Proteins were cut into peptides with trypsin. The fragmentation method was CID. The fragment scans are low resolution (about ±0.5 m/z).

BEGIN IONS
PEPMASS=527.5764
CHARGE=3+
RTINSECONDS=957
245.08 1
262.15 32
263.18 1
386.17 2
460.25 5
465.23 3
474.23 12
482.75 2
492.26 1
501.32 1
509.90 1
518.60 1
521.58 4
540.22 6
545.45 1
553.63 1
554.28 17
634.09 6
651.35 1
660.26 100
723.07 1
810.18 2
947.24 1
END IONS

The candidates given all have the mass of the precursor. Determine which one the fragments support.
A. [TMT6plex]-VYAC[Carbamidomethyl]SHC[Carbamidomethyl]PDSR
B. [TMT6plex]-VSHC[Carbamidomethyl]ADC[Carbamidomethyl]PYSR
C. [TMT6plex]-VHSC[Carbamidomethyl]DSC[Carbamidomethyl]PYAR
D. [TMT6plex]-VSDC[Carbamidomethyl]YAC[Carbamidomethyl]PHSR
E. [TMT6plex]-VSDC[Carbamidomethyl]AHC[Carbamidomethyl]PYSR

Option A.

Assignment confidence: 99%
Peak assignments: 660.26 (b9 2+) | 262.15 (y2) | 554.28 (b7 2+) | 634.09 (y5) | 521.58 (parent-H2O 3+) | 465.23 (b6-H2O 2+) | 810.18 (b5)